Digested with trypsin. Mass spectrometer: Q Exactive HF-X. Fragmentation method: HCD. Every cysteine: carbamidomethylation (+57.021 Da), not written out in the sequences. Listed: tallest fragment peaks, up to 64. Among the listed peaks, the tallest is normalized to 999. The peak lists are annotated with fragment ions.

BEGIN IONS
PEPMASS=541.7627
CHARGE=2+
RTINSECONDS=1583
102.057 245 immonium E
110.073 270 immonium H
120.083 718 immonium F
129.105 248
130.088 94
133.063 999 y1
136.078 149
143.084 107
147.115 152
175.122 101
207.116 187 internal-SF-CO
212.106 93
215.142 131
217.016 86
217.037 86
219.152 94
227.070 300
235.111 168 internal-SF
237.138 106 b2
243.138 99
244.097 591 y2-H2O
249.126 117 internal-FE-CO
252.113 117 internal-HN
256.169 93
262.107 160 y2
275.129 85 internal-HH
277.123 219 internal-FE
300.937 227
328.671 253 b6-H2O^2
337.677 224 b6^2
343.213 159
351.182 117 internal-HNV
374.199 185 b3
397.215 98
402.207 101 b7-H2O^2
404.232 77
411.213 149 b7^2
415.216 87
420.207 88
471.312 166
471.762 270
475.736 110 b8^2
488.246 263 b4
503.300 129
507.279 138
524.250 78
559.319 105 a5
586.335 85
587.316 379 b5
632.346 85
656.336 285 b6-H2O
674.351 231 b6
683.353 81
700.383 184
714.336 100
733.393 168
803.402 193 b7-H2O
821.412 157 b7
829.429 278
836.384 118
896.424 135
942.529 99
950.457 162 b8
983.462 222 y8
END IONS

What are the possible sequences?
VHHNVSFEN (0.99)

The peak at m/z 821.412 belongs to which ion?
m/z 821.412 is due to b7, that is, the first 7 residues (VHHNVSF), charge 1+.

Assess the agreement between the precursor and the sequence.
The calculated value is m/z 541.7543, and the resulting error is +15.5 ppm.